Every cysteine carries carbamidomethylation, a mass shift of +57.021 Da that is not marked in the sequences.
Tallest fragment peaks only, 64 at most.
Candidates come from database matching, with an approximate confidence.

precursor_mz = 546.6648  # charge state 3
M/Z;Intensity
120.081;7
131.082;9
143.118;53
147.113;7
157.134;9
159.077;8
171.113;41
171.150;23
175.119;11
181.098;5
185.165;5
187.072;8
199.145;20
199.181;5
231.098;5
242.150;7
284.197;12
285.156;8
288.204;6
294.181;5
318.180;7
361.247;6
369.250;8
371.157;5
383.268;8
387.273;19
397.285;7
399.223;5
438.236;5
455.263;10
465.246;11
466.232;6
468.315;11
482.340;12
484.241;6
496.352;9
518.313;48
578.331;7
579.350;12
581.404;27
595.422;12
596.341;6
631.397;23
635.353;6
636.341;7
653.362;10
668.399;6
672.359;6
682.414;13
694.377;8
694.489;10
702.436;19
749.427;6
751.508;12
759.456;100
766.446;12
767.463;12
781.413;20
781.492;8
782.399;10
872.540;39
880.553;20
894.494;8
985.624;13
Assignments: 759.456 y7, 143.118 a2, 518.313 y4, 171.113 b2, 872.540 y8, 631.397 y5, 387.273 y3, 702.436 y6, 985.624 y9, 766.446 b8, 284.197 b3, 175.119 y1, 653.362 b7, 455.263 b5, 285.156 internal-IGN, 242.150 internal-IGA, 636.341 b7-NH3, 288.204 y2, 635.353 b7-H2O, 749.427 b8-NH3, 438.236 b5-NH3
Possible identities: {"AVIGNPTLIGAIMVLR": 0.99}
Mods: none | Formula: C74H132N20O19S | Calculated monoisotopic mass: 1636.9698 Da | Error: +1.7 ppm | Cleavages seen: 12 of 15 | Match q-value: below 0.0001 | Organism: Photorhabdus laumondii | Residues whose order the peaks leave open: A1-V2, G4-N5, P6-T7
Looks chimeric with: SATELVAALSDFATLK (3+, m/z 546.30): 147.113 y1, 159.077 b2, 361.247 y3, 579.350 y5, 672.359 b7, 694.377 y6, 781.413 y7, 894.494 y8

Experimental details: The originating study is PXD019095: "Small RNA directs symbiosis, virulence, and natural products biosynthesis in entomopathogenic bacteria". The sample was sourced from Photorhabdus laumondii. The proteins had been digested by trypsin. The peptides were measured on Q Exactive.